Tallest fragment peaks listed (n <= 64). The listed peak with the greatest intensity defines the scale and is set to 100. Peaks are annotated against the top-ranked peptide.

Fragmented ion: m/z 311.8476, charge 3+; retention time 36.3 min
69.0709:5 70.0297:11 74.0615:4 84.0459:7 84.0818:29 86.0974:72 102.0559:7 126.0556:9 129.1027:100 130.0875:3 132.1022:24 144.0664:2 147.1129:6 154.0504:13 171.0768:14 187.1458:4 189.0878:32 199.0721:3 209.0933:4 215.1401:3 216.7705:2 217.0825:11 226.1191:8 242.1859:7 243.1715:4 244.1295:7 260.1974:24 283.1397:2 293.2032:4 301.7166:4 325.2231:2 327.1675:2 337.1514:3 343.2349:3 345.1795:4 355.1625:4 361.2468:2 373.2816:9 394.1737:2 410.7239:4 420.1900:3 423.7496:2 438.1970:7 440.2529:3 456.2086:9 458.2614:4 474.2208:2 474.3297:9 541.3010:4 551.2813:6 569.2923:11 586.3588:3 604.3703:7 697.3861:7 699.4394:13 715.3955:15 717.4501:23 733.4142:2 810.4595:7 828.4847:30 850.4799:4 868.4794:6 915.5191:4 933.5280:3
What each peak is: y(1) = 132.1022 | y(2) = 260.1974 | y(3) = 373.2816 | y(3)++ = 187.1458 | y(4) = 474.3297 | y(5)++ = 301.7166 | y(6) = 717.4501 | y(7)++ = 423.7496 | b(2) = 217.0825 | y(2)-H2O = 242.1859 | y(2)-NH3 = 243.1715 | y(5)-NH3++ = 293.2032 | y(6)-H2O = 699.4394 | y(7)-H2O = 828.4847 | b(2)-H2O = 199.0721 | a(2) = 189.0878 | parent = 933.5280 | TI internal = 215.1401 | DK internal = 244.1295 | KTI-H2O internal = 325.2231 | DKT-H2O internal = 327.1675 | KTI internal = 343.2349 | DKT internal = 345.1795 | DKTI internal = 458.2614 | EDKT internal = 474.2208 | Imm-T = 74.0615 | Imm-E-H2O = 84.0459 | Imm-K-NH3 = 84.0818 | Imm-L/I = 86.0974 | Imm-E = 102.0559
Leading candidate: SEDKTIKI
Chance of being right: 0.60
Lower-ranked matches: SEKESLLK, probability 0.40
Precursor neutral mass: 932.521 Da

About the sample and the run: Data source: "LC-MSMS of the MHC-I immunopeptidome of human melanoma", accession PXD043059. This one is from Homo sapiens. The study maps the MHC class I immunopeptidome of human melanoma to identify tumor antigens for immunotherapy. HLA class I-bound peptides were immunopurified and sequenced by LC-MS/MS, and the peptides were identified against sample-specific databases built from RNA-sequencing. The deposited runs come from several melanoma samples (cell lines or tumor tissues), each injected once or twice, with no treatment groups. Note that the peptides were measured with no protease digestion. MS instrument: orbitrap.